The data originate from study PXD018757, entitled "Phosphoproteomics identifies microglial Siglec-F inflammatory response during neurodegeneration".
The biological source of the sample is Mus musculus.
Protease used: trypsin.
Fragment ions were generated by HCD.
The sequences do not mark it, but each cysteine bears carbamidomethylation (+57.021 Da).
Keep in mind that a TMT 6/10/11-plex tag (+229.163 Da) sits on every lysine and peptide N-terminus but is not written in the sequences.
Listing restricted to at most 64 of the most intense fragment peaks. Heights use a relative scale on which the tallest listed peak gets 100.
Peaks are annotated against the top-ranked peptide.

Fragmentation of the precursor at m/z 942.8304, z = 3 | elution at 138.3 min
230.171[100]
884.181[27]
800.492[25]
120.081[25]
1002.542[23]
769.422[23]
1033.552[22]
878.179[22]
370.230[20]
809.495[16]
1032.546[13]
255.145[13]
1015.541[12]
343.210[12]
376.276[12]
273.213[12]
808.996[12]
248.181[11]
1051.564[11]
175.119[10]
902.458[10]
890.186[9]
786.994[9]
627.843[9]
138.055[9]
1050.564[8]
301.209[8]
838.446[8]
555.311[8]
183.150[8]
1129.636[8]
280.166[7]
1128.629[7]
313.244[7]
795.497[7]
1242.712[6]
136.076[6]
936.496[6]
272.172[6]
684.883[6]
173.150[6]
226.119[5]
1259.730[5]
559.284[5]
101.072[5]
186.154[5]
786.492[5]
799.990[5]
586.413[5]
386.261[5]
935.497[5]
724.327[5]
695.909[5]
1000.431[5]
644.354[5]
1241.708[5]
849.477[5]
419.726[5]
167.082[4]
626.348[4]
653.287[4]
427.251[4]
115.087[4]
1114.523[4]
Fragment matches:
m/z 175.119: y1 +R
m/z 272.172: y2 +P
m/z 343.210: y3 +A
m/z 559.284: y5 +SE
m/z 769.422: y7 +PI
m/z 301.209: b1 +A
m/z 653.287: b4 +S[Phospho]GQ
m/z 724.327: b5 +A
m/z 1000.431: b7 +FE
m/z 255.145: y2-NH3
m/z 838.446: y8-H3PO4
m/z 419.726: y8-H3PO4 2+
m/z 935.497: y9-H3PO4
m/z 1032.546: y10-H3PO4
m/z 370.230: b2-H3PO4
m/z 427.251: b3-H3PO4
m/z 555.311: b4-H3PO4
m/z 626.348: b5-H3PO4
m/z 902.458: b7-H3PO4
m/z 1015.541: b8-H3PO4
m/z 1128.629: b9-H3PO4
m/z 1241.708: b10-H3PO4
m/z 799.990: b11-H3PO4 2+
m/z 273.213: a1
m/z 101.072: imm(Q)
m/z 120.081: imm(F)
m/z 230.171: intact tag
m/z 1129.636: b9-H3PO4 iso1
m/z 1242.712: b10-H3PO4 iso1
Putative peptide: AS[Phospho]GQAFELILKPPS[Phospho]PISEAPR, 0.99
Modified residues: phosphorylation on S2 and phosphorylation on S14
Elemental formula: C116[13C]8H204N28[15N]2O40P2
Monoisotopic mass: 2825.4535 Da
Precursor mass error: +5.6 ppm
Protein: Stathmin-2 (Stmn2, P55821)
Location: 49-69
Protein's organism: Mus musculus
Stretches of unproven order: S2-Q4, F6-E7, L8-S14, P15-I16, S17-E18